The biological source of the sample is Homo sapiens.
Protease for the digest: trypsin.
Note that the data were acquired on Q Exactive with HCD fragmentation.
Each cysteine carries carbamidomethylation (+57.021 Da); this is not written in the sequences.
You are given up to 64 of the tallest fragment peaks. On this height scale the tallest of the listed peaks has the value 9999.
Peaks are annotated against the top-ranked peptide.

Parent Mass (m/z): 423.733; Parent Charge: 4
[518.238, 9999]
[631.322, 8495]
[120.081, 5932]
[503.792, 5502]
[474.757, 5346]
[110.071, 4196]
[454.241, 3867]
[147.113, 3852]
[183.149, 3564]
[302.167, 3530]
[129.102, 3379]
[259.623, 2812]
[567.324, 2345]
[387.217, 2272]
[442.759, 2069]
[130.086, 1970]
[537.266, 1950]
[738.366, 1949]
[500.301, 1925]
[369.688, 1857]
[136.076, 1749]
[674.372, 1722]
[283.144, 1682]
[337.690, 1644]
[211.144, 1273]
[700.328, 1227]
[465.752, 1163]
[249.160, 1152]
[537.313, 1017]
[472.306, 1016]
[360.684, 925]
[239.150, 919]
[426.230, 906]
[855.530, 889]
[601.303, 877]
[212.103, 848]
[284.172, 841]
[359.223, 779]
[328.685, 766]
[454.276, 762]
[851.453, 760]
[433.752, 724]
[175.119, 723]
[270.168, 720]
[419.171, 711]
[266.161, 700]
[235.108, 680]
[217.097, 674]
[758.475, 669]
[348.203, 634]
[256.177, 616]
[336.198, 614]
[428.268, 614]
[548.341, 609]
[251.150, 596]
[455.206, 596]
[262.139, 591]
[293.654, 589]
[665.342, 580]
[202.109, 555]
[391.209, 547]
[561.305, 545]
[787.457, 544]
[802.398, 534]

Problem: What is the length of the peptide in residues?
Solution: Residues: 14.

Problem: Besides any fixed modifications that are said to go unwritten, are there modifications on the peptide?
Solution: Yes, it carries oxidation on M3 and oxidation on M10.

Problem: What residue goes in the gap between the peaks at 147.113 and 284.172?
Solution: Observed difference: 137.059. Matching residue: histidine (H). Residue mass: 137.059.

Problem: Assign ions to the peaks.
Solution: 147.113: y1; 284.172: y2; 454.276: y4; 738.366: y6; 369.688: y6(2+); 851.453: y7; 426.230: y7(2+); 474.757: y8(2+); 256.177: b2; 202.109: b3(2+); 518.238: b4; 259.623: b4(2+); 631.322: b5; 129.102: y1-H2O; 130.086: y1-NH3; 266.161: y2-H2O; 537.313: y5-CH4SO; 674.372: y6-CH4SO; 337.690: y6-CH4SO(2+); 787.457: y7-CH4SO; 442.759: y8-CH4SO(2+); 239.150: b2-NH3; 120.081: b2-NH3(2+); 454.241: b4-CH4SO; 567.324: b5-CH4SO; 183.149: internal LP-CO; 211.144: internal LP; 251.150: internal LH; 348.203: internal PLH; 419.171: internal RM(+15.99)D; 455.206: internal LHM(+15.99)G; 665.342: internal PLHM(+15.99)GL; 110.071: immonium H

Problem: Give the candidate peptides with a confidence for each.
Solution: VRM(+15.99)DLLPLHM(+15.99)GLHK
Posterior probability: 99%

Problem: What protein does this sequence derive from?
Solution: Protein-glutamine gamma-glutamyltransferase 2 (TGM2, P21980), residues 650 to 663.